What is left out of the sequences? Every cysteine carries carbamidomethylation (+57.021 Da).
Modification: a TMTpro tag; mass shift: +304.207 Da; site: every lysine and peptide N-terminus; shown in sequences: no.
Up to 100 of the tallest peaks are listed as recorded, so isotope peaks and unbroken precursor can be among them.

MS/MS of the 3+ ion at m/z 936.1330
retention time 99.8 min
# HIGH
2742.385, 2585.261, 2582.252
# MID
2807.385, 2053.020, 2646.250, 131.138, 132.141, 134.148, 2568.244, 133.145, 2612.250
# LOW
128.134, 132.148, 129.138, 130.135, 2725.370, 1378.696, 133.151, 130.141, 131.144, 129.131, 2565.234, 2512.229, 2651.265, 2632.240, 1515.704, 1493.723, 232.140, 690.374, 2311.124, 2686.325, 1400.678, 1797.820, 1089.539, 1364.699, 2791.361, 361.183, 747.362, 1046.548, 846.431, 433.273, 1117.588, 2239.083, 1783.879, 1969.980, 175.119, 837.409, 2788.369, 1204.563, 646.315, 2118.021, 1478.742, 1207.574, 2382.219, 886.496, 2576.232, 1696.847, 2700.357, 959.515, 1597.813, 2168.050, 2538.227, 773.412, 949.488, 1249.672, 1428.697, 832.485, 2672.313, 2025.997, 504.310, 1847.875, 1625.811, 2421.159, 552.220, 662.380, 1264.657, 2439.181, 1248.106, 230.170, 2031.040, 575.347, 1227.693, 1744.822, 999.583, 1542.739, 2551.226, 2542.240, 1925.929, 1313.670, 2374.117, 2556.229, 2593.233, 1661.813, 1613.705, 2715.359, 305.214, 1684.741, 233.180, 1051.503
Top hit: QAADM[Oxidation]ILLDDNFASIVTGVEEGR with a sodium ion in place of a proton (+21.982 Da) (unlocalised), 0.90
Peak labels: y19-CH4SO+ = 2053.02 | reporter = 131.14 | reporter = 132.14 | reporter = 134.15 | reporter = 133.15 | reporter = 128.13 | reporter = 132.15 | reporter = 129.14 | reporter = 130.14 | y13+ = 1378.70 | reporter = 133.15 | reporter = 130.14 | reporter = 131.14 | reporter = 129.13 | y14+ = 1493.72 | y2+ = 232.14 | b4+ = 690.37 | b10-CH4SO+ = 1364.70 | y3+ = 361.18 | y7+ = 747.36 | y10+ = 1046.55 | y8+ = 846.43 | b1+ = 433.27 | y11+ = 1117.59 | y21-CH4SO+ = 2239.08 | b14-CH4SO+ = 1783.88 | y18+ = 1969.98 | y1+ = 175.12 | b5+ = 837.41 | y6+ = 646.32 | b11-CH4SO+ = 1478.74 | b20-CH4SO+ = 2382.22 | b6-CH4SO+ = 886.50 | b13-CH4SO+ = 1696.85 | y9+ = 959.52 | y20-CH4SO+ = 2168.05 | b5-CH4SO+ = 773.41 | b9-CH4SO+ = 1249.67 | b10+ = 1428.70 | b2+ = 504.31 | b14+ = 1847.88 | b12-CH4SO+ = 1625.81 | a4+ = 662.38 | y12+ = 1264.66 | b3+ = 575.35 | b7-CH4SO+ = 999.58 | b11+ = 1542.74 | b9+ = 1313.67 | y22+ = 2374.12 | y15-NH3+ = 1613.71 | whole tag = 305.21

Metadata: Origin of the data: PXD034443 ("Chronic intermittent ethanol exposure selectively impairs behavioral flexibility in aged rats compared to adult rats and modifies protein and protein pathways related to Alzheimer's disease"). Species: Rattus norvegicus. Recorded for this sample: material: hippocampus; time: aged (70 weeks old at start); tmt mix: ethanol gavage and water gavage rats; fraction: 20. The enzyme used for digestion was trypsin. The mass spectrometer was Q Exactive HF.